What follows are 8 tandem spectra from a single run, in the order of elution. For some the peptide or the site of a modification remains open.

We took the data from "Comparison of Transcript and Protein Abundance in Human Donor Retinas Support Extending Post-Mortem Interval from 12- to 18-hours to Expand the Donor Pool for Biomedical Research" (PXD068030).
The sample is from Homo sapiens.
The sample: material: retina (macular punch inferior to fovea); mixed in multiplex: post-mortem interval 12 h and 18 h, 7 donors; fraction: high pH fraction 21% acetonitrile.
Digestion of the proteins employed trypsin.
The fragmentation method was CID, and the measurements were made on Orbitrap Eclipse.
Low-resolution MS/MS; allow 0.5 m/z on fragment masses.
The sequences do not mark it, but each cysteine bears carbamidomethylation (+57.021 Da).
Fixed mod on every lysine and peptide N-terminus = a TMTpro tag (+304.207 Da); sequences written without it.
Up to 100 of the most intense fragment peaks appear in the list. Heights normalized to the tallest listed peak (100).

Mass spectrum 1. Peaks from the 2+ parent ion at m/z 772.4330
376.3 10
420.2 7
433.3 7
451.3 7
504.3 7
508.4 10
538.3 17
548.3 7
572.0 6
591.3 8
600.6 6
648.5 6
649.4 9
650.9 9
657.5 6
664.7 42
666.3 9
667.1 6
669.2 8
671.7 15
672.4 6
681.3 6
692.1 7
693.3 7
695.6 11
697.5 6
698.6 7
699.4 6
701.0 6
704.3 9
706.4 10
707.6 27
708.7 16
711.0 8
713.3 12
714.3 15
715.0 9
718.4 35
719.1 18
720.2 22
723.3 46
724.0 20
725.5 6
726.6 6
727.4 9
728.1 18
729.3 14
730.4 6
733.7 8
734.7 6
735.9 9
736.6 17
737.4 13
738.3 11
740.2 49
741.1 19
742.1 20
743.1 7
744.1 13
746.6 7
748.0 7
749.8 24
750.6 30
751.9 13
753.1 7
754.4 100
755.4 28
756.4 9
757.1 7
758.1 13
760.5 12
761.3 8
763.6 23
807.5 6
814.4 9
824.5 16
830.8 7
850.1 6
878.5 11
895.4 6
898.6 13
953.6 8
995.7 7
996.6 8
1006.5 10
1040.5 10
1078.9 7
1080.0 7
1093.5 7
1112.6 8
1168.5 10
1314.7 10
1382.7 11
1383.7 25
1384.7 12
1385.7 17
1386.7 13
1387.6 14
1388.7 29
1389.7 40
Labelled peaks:
451.3	y1 +K
538.3	y2 +S
666.3	y3 +Q
824.5	y5 +SA
953.6	y6 +E
1040.5	y7 +S
1168.5	y8 +Q
376.3	b1 +A
504.3	b2 +Q
591.3	b3 +S
878.5	b6 +ESA
1006.5	b7 +Q
1093.5	b8 +S
433.3	y1-H2O
648.5	y3-H2O
649.4	y3-NH3
763.6	p-H2O++
Hits:
#1 AQSESAQSK (very likely)
Modifications: only the fixed ones
Explained intensity: 13%
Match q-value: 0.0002
Observed mass: 1542.851 Da

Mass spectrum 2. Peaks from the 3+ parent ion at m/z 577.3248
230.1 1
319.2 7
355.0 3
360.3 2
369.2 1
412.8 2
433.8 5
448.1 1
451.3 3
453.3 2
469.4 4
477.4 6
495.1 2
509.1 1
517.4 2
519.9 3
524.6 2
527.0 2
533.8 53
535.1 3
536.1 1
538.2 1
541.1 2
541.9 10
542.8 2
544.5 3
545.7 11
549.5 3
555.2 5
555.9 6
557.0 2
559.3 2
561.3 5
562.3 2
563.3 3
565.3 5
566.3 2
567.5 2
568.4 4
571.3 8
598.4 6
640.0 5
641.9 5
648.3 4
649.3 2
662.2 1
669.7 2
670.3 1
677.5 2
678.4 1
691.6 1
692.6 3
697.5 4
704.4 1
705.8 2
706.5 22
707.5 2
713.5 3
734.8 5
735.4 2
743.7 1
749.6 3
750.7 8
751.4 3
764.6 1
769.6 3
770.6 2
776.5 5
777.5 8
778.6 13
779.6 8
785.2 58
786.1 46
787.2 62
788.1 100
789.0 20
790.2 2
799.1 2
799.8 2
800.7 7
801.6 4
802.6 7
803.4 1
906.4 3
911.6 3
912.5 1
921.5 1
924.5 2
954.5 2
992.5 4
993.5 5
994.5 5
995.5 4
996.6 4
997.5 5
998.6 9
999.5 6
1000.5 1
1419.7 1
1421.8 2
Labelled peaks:
319.2	y3 +GSR
535.1	y5 +SE
648.3	y6 +L
777.5	y7 +E
906.4	y8 +E
477.4	b3++ +SKE
541.9	b4++ +E
598.4	b5++ +L
641.9	b6++ +S
706.5	b7++ +E
778.6	b9++ +GS
536.1	y5 13C
649.3	y6 13C
Hits:
#1 SKEELSEGSR (very likely)
Modifications: only the fixed ones
Explained intensity: 13%
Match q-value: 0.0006
Protein match: Trimeric intracellular cation channel type A (TMEM38A, Q9H6F2)
Location: 282-291
Organism: Homo sapiens
Observed mass: 1728.953 Da

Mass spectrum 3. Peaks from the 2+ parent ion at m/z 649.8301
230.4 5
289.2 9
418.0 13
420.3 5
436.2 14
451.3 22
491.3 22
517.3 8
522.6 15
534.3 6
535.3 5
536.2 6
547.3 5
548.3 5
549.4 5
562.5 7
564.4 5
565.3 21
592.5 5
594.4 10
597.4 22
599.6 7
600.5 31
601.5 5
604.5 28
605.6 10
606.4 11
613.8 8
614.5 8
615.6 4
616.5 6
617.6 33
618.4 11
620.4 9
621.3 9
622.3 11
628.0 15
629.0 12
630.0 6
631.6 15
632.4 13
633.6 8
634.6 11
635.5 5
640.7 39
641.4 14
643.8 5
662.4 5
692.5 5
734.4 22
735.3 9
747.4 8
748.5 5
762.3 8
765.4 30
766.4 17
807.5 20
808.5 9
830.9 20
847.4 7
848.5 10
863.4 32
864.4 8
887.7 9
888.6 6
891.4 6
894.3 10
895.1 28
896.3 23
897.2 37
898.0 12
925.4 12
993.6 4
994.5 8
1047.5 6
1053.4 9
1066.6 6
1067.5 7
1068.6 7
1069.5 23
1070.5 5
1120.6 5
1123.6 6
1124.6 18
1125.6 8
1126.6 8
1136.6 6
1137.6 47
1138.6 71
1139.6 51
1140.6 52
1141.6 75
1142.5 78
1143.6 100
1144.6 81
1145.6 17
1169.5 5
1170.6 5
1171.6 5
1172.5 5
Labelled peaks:
534.3	y4
734.4	y6 +SI
863.4	y7 +E
436.2	b1 +M
565.3	b2 +E
765.4	b4 +SI
925.4	b5 +C
1053.4	b6 +Q
1124.6	b7 +A
517.3	y4-NH3
547.3	b2-H2O
747.4	b4-H2O
640.7	p-H2O++
735.3	y6 13C
748.5	b4-H2O 13C
766.4	b4 13C
864.4	y7 13C
1125.6	b7 13C
Hits:
#1 MESICQAR (very likely)
Modifications: only the fixed ones
Explained intensity: 17%
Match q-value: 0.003
Protein match: Nesprin-2 (SYNE2, Q8WXH0)
Location: 1927-1934
Organism: Homo sapiens
Observed mass: 1297.646 Da

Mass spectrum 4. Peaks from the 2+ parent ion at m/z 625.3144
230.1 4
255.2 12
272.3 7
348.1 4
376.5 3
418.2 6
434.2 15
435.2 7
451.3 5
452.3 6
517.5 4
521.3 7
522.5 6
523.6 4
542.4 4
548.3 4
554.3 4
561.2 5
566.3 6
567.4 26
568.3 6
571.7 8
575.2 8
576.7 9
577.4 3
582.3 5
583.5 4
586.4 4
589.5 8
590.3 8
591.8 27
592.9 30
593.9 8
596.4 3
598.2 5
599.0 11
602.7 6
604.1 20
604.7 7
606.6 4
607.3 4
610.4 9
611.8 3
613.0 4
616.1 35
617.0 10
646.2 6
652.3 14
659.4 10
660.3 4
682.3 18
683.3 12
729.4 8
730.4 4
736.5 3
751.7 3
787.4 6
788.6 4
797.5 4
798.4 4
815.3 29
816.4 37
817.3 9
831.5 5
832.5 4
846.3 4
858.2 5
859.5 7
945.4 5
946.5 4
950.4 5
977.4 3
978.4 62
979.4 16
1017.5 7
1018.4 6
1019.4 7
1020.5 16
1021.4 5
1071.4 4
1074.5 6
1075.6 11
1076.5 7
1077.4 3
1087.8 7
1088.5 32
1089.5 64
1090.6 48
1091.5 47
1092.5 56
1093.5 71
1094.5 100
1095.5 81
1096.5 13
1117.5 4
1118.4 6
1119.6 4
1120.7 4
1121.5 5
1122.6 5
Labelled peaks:
272.3	y2 +PR
435.2	y3 +Y
598.2	y4 +Y
729.4	y5 +M
816.4	y6 +S
434.2	b1 +E
521.3	b2 +S
652.3	b3 +M
815.3	b4 +Y
978.4	b5 +Y
1075.6	b6 +P
255.2	y2-NH3
418.2	y3-NH3
797.5	b4-H2O
787.4	a4
616.1	p-H2O++
730.4	y5 13C
817.3	y6 13C
979.4	b5 13C
1076.5	b6 13C
Hits:
#1 ESMYYPR (near certain)
Modifications: only the fixed ones
Explained intensity: 23%
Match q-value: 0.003
Protein match: Ganglioside-induced differentiation-associated protein 1 (GDAP1, Q8TB36)
Location: 114-120
Organism: Homo sapiens
Observed mass: 1248.614 Da

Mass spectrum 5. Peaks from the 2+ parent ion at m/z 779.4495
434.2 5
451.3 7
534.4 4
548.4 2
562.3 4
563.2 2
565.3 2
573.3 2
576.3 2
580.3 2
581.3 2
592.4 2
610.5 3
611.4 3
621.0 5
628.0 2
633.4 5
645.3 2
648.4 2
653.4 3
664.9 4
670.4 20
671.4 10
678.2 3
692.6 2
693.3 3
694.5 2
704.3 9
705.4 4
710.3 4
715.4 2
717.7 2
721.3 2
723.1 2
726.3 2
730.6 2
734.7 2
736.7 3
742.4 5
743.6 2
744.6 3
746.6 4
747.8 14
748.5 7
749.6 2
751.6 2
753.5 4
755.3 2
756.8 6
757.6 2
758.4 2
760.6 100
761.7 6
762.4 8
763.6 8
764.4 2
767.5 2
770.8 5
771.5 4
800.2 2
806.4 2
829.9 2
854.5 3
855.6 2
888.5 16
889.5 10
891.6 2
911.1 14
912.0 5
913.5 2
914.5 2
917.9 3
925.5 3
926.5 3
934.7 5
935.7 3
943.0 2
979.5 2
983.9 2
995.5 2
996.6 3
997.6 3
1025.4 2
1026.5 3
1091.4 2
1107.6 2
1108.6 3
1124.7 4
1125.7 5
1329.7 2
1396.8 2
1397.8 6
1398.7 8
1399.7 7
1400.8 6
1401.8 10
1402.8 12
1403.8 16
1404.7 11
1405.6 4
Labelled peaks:
670.4	y6
854.5	y8 +AL
925.5	y9 +A
996.6	y10 +A
1124.7	y11 +Q
434.2	b1 +E
562.3	b2 +Q
633.4	b3 +A
704.3	b4 +A
888.5	b6 +AL
653.4	y6-NH3
979.5	y10-NH3
534.4	a2
563.2	b2 13C
671.4	y6 13C
705.4	b4 13C
855.6	y8 13C
889.5	b6 13C
Hits:
#1 EQAAALPPTLSR (very likely)
Modifications: only the fixed ones
Explained intensity: 21%
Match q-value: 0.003
Protein match: Spectrin beta chain, non-erythrocytic 2 (SPTBN2, O15020)
Location: 808-819
Organism: Homo sapiens
Observed mass: 1556.884 Da

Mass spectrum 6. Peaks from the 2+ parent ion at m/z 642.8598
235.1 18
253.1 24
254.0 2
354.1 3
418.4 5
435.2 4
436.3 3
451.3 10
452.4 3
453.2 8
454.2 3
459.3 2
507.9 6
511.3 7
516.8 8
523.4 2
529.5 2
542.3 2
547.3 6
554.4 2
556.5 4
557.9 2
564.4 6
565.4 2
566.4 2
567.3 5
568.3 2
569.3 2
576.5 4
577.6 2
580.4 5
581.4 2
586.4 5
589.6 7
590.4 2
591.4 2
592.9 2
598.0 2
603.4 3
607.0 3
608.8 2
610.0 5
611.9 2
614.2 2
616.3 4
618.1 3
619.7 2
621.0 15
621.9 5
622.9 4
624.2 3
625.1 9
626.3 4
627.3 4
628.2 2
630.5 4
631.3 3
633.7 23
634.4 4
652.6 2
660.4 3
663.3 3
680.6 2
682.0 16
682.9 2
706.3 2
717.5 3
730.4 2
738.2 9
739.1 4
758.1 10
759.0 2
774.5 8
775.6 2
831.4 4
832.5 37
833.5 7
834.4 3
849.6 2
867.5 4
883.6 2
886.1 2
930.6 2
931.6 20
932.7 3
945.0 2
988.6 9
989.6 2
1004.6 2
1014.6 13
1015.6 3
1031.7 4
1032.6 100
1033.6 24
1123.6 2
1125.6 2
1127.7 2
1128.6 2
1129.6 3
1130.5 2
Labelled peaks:
451.3	y3 +YLR
580.4	y4 +E
738.2	y6 +SA
547.3	b2 +EL
633.7	p-H2O++
452.4	y3 13C
581.4	y4 13C
739.1	y6 13C
Hits:
#1 ELSAEYLR (toss-up)
Observed mass: 1283.705 Da

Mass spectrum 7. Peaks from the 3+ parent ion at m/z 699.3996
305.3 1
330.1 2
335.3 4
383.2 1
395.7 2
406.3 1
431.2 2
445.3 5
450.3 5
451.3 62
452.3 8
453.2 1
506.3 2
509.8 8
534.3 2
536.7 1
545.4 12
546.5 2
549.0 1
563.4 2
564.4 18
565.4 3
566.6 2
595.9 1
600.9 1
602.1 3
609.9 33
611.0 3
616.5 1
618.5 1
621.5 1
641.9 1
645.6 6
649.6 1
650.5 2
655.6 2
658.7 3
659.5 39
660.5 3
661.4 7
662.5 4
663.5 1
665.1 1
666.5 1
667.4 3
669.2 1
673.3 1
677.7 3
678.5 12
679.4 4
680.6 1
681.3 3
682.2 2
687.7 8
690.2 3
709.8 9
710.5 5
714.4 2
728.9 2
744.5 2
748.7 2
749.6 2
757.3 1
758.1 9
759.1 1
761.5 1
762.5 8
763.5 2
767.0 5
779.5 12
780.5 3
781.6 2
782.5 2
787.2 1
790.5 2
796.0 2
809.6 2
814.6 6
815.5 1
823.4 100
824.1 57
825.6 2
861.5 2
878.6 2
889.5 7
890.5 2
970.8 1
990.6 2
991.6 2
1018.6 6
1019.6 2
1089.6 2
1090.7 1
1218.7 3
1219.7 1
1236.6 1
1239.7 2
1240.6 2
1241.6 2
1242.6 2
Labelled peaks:
451.3	y1 +K
564.4	y2 +I
678.5	y3 +N
779.5	y4 +T
534.3	b2 +TQ
790.5	b4 +QQ
889.5	b5 +V
1018.6	b6 +E
509.8	b6++
1089.6	b7 +A
545.4	b7++
1218.7	b8 +E
609.9	b8++
659.5	b9++ +V
709.8	b10++ +T
767.0	b11++ +N
823.4	b12++ +I
762.5	y4-NH3
650.5	b9-H2O++
758.1	b11-H2O++
452.3	y1 13C
565.4	y2 13C
679.4	y3 13C
763.5	y4-NH3 13C
780.5	y4 13C
890.5	b5 13C
1019.6	b6 13C
1090.7	b7 13C
1219.7	b8 13C
Hits:
#1 TQQQVEAEVTNIK (near certain)
Modifications: only the fixed ones
Explained intensity: 64%
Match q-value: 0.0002
Protein match: COP9 signalosome complex subunit 7b (COPS7B, Q9H9Q2)
Location: 205-217
Organism: Homo sapiens
Observed mass: 2095.177 Da

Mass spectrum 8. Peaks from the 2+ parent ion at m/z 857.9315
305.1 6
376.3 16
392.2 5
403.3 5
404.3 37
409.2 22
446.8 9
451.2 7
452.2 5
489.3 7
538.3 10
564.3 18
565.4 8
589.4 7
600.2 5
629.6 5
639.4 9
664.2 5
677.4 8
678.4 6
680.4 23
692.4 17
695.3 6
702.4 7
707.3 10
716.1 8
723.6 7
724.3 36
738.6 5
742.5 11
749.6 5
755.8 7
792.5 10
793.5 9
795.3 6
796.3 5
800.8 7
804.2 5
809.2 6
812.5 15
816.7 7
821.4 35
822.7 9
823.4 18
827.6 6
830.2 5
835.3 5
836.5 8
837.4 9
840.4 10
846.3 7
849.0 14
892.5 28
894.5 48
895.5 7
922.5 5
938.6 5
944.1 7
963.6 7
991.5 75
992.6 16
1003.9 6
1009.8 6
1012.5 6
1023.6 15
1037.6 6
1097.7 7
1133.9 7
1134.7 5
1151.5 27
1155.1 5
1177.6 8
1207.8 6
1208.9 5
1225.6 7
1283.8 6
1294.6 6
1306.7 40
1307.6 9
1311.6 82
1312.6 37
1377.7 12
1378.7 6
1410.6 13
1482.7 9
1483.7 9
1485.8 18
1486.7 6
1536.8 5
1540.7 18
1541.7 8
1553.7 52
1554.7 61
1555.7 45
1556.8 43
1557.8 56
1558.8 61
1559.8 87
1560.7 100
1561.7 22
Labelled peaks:
409.2	y3 +AYR
538.3	y4 +E
724.3	y5 +W
823.4	y6 +V
894.5	y7 +A
1023.6	y8 +E
1151.5	y9 +Q
1311.6	y10 +C
404.3	b1 +V
564.3	b2 +C
692.4	b3 +Q
821.4	b4 +E
892.5	b5 +A
991.5	b6 +V
1177.6	b7 +W
1306.7	b8 +E
1377.7	b9 +A
1540.7	b10 +Y
392.2	y3-NH3
707.3	y5-NH3
1294.6	y10-NH3
376.3	a1
963.6	a6
849.0	p-H2O++
565.4	b2 13C
895.5	y7 13C
992.6	b6 13C
1307.6	b8 13C
1312.6	y10 13C
1378.7	b9 13C
1541.7	b10 13C
Hits:
#1 VCQEAVWEAYR (near certain)
Modifications: only the fixed ones
Explained intensity: 42%
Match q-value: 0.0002
Protein match: Interphotoreceptor matrix proteoglycan 1 (IMPG1, Q17R60)
Location: 101-111
Organism: Homo sapiens
Observed mass: 1713.848 Da